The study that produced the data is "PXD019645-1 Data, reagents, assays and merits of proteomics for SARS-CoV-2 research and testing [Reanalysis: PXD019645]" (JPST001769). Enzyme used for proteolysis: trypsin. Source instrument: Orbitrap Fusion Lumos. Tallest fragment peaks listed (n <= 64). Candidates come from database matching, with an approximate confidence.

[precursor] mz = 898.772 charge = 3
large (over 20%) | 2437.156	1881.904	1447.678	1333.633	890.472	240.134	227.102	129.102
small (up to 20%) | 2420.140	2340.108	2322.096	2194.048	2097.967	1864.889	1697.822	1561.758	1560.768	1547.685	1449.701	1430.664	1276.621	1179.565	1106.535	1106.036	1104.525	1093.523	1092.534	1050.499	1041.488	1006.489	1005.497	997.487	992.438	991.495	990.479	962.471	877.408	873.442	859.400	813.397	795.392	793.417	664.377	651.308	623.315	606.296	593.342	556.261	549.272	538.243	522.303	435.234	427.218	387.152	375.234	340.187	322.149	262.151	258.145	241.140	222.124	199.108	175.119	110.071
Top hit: EKPELSEPSHLNGPSSDPEAAFLSR
Estimated probability: 98%
Modified residues: none
Calculated mass: 2693.2933 Da
Share of listed intensity explained: 80%
Order not shown by the fragments: E1-K2, S6-E7, P8-S9
Interpreted peaks: 110.071 immonium H, 175.119 y1, 199.108 internal PE-28, 227.102 internal PE, 240.134 b2-18, 258.145 b2, 262.151 y2, 322.149 internal PSH, 340.187 internal PEL, 375.234 y3, 387.152 internal PSSD, 427.218 internal PELS, 435.234 internal PSHL, 522.303 y4, 556.261 internal PELSE, 593.342 y5, 606.296 internal PSHLNG, 664.377 y6, 793.417 y7, 795.392 b7-18, 813.397 b7, 873.442 y8-17, 890.472 y8, 997.487 b9, 1005.497 y9, 1092.534 y10, 1106.036 y21^2, 1106.535 y21^2 13C, 1179.565 y11, 1276.621 y12, 1333.633 y13, 1430.664 y14-17, 1447.678 y14, 1560.768 y15, 1561.758 y15 13C, 1697.822 y16, 1864.889 y18-17, 1881.904 y18, 2097.967 y20, 2194.048 y21-17, 2322.096 y22-18, 2340.108 y22, 2420.140 y23-17, 2437.156 y23